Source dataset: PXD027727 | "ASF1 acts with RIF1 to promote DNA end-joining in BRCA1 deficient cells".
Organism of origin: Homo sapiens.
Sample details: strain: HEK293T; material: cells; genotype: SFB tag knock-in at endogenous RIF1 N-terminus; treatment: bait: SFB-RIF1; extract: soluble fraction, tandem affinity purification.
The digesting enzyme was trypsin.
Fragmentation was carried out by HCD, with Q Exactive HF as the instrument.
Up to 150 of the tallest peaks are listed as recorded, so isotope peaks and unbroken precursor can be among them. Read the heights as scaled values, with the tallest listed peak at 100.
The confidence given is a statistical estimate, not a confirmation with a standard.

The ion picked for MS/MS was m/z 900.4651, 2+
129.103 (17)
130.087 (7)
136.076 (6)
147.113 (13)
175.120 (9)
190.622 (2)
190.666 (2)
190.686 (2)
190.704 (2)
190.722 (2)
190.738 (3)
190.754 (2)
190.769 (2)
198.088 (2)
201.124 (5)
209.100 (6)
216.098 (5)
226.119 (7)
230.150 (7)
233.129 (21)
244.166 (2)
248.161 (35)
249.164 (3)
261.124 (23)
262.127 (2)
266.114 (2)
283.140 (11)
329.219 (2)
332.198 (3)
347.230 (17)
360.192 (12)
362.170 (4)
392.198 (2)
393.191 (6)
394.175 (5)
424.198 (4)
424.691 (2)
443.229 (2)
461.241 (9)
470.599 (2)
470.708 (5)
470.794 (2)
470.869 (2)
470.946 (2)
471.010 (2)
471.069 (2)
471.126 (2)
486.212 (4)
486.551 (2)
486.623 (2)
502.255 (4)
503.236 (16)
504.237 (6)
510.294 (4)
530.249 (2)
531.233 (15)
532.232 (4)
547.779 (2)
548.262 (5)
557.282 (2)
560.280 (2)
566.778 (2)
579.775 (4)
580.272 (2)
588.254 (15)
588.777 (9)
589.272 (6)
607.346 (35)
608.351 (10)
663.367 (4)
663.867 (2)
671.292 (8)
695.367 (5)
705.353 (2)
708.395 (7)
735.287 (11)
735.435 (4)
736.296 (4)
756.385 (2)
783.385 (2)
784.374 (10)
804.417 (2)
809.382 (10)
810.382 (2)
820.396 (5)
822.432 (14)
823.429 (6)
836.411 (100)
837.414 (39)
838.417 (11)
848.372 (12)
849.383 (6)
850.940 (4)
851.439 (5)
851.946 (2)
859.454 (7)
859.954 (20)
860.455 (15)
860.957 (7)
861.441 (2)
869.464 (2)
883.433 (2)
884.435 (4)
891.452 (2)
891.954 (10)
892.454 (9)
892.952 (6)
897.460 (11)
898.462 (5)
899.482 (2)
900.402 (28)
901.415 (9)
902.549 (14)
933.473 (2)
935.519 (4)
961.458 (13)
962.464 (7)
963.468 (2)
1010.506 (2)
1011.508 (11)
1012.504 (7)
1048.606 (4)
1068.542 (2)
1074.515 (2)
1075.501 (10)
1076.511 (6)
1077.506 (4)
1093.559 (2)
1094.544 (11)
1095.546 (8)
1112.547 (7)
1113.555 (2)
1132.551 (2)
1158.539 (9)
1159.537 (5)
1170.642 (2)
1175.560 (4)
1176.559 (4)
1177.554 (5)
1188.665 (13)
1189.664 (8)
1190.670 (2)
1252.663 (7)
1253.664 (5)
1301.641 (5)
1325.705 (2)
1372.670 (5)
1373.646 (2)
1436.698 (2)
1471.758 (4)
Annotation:
m/z 147.113: y1
m/z 248.161: y2
m/z 347.230: y3
m/z 510.294: y4
m/z 607.346: y5
m/z 708.395: y6
m/z 822.432: y7
m/z 935.519: y8
m/z 1048.606: y9
m/z 1252.663: y11
m/z 695.367: y12²⁺
m/z 283.140: b3
m/z 548.262: b5
m/z 129.103: y1-H2O
m/z 130.087: y1-NH3
m/z 230.150: y2-H2O
m/z 329.219: y3-H2O
m/z 1188.665: y11-CH4SO
m/z 663.367: y12-CH4SO²⁺
m/z 266.114: b3-NH3
m/z 393.191: b4-H2O
m/z 394.175: b4-NH3
m/z 530.249: b5-H2O
m/z 531.233: b5-NH3
m/z 588.254: b6-NH3
m/z 735.287: b7-NH3
m/z 848.372: b8-NH3
m/z 424.198: b8-H2O²⁺
m/z 424.691: b8-NH3²⁺
m/z 961.458: b9-NH3
m/z 1074.515: b10-H2O
m/z 1075.501: b10-NH3
m/z 1175.560: b11-H2O
m/z 1176.559: b11-NH3
m/z 588.777: b11-NH3²⁺
m/z 891.452: parent-H2O²⁺
m/z 891.954: parent-NH3²⁺
m/z 360.192: internal PYV
m/z 362.170: internal TPY
m/z 461.241: internal TPYV
m/z 136.076: imm. Y
m/z 249.164: y2 isotope
m/z 532.232: b5-NH3 isotope
m/z 608.351: y5 isotope
m/z 663.867: y12-CH4SO²⁺ isotope
m/z 736.296: b7-NH3 isotope
m/z 823.429: y7 isotope
m/z 849.383: b8-NH3 isotope
m/z 892.454: parent-NH3²⁺ isotope
m/z 892.952: parent-NH3²⁺ 2nd isotope
m/z 962.464: b9-NH3 isotope
m/z 963.468: b9-NH3 2nd isotope
m/z 1076.511: b10-NH3 isotope
m/z 1077.506: b10-NH3 2nd isotope
m/z 1177.554: b11-NH3 isotope
m/z 1189.664: y11-CH4SO isotope
m/z 1190.670: y11-CH4SO 2nd isotope
m/z 1253.664: y11 isotope
ID: QGPQHGM[Oxidation]LINTPYVTK (prob. 99%)
Modifications: oxidation on M7 | Elemental formula: C79H126N22O24S | Monoisotopic mass: 1798.9036 Da | Matched intensity: 43% | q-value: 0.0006 | Organism: Homo sapiens | Order not fixed by the main ion series: Q1-P3, G6-M7